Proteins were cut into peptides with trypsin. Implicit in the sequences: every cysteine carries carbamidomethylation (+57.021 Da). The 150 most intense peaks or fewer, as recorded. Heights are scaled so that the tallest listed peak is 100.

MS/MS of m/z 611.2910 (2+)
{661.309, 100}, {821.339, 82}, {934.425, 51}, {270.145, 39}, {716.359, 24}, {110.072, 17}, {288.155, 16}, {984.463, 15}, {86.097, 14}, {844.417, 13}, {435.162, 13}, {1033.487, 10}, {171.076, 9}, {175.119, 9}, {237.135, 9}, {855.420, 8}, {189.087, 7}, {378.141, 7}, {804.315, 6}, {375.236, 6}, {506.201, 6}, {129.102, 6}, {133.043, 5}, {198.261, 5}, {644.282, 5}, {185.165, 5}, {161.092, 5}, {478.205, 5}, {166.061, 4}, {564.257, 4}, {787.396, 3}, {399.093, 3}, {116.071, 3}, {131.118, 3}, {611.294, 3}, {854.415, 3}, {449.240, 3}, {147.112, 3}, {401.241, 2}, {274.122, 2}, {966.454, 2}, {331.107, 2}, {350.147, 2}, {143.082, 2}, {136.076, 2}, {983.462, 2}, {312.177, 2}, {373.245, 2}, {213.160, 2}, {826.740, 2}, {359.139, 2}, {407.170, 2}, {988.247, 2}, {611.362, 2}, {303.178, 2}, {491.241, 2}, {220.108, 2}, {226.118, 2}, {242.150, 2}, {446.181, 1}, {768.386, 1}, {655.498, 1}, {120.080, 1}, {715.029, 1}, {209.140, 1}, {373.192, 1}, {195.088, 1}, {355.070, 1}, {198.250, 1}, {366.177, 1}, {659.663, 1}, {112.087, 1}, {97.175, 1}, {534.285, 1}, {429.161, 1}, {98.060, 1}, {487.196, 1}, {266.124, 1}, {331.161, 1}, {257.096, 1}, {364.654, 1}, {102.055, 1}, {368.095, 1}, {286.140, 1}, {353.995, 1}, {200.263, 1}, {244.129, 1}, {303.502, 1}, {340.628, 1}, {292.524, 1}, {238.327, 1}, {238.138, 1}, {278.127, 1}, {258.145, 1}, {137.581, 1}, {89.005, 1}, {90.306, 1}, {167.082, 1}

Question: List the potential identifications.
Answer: STVICPTCQR
P(correct): 99%
Other possibilities: none found

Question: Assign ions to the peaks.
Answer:
m/z 175.12: y1 +R
m/z 303.18: y2 +Q
m/z 564.26: y4 +TC
m/z 661.31: y5 +P
m/z 331.16: y5 2+
m/z 821.34: y6 +C
m/z 934.43: y7 +I
m/z 1033.49: y8 +V
m/z 189.09: b2 +ST
m/z 288.16: b3 +V
m/z 401.24: b4 +I
m/z 446.18: y3-NH3
m/z 644.28: y5-NH3
m/z 804.32: y6-NH3
m/z 171.08: b2-H2O
m/z 270.15: b3-H2O
m/z 161.09: a2
m/z 373.25: a4
m/z 185.17: int VI-CO
m/z 213.16: int VI
m/z 274.12: int IC
m/z 359.14: int CPT
m/z 373.19: int VIC
m/z 487.20: int PTCQ
m/z 86.10: imm L/I
m/z 112.09: imm R-NH3
m/z 133.04: imm C(cam)

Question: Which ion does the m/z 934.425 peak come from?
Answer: The signal at m/z 934.425 is annotated y7: the last 7 residues (ICPTCQR), charge 1+.

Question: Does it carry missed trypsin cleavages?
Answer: Zero missed sites.

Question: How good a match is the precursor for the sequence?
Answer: m/z calculated: 611.2894. Resulting error: +2.7 ppm.